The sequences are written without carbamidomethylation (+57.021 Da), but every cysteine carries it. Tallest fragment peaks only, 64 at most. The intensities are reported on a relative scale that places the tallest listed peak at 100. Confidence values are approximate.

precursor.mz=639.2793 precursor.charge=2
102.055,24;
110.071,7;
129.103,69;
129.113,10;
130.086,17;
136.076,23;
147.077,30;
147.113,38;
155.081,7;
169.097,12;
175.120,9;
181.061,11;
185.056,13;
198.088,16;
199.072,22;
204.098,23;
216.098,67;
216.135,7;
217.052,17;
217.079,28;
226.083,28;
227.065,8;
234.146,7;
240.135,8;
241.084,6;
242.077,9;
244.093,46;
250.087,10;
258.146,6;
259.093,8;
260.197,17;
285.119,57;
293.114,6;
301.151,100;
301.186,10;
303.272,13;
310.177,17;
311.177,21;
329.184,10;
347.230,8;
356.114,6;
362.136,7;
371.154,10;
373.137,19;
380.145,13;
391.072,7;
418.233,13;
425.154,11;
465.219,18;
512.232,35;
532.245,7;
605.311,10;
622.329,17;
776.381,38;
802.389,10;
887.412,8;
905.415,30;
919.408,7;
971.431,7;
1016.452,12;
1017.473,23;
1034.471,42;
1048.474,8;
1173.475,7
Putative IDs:
1) NEEEGNSEEIK, 99%
Formula: C50H80N14O25
Monoisotopic mass: 1276.5419 Da
Mass error: +1.7 ppm
Intensity explained: 40%
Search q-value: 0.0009
Taxon: Homo sapiens
Measured neutral mass: 1276.544 Da
Stretches of unproven order: N1-E2, G5-N6, S7-E9
Assignments:
129.103: y1-H2O
216.098: a2
244.093: b2
1034.471: y9
147.113: y1
776.381: y7
905.415: y8
226.083: b2-H2O
102.055: immonium E
373.137: b3
130.086: y1-NH3
260.197: y2
1016.452: y9-H2O
605.311: y5
887.412: y8-H2O
227.065: b2-NH3
356.114: b3-NH3

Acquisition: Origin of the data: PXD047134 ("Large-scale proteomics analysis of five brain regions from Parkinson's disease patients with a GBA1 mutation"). The specimen is from Homo sapiens. Tissue lysed in 5% SDS, S-Trap digestion with trypsin, nanoUPLC C18 (T3 HSS) 150 min gradient, Q Exactive HFX, data-dependent acquisition Top20. Sample details: material: brain tissue; clinical group: control. Protein cleavage by trypsin. Fragmentation technique: HCD.